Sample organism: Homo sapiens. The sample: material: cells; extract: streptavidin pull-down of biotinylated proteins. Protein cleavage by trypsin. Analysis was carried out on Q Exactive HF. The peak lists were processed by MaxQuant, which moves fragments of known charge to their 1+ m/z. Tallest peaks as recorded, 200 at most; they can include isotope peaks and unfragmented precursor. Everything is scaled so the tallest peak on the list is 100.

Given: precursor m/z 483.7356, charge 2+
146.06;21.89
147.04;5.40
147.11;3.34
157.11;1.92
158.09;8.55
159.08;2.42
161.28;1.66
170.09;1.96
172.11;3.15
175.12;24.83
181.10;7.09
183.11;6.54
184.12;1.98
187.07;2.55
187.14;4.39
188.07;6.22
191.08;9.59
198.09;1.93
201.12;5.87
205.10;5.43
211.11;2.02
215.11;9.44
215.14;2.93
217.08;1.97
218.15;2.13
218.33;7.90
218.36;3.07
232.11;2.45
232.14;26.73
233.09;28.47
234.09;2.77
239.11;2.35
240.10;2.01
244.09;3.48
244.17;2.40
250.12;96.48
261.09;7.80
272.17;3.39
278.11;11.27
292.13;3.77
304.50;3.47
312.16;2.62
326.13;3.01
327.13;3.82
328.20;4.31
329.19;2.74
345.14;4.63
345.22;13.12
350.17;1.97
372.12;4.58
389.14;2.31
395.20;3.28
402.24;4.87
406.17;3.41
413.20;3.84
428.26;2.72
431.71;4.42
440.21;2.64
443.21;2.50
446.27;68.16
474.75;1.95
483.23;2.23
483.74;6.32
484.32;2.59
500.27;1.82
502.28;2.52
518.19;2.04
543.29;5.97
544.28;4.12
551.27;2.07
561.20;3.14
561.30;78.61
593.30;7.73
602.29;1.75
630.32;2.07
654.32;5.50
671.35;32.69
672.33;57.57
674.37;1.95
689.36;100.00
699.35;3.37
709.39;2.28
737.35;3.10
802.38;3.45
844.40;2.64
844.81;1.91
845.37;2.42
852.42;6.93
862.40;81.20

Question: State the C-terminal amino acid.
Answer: Arginine, i.e. R.

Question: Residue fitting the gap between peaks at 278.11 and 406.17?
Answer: A residue mass of 128.06, that of glutamine (Q), matches the observed gap of 128.06.

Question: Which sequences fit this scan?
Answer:
- NYQSPTTR - 95%

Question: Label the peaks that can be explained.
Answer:
157.11 y1-18
158.09 y1-17
175.12 y1
250.12 a2
261.09 b2-17
278.11 b2
292.13 int. YQ
389.14 b3-17
406.17 b3
483.74 parent^2+
543.29 y5-18
544.28 y5-17
561.30 y5
671.35 y6-18
672.33 y6-17
689.36 y6
852.42 y7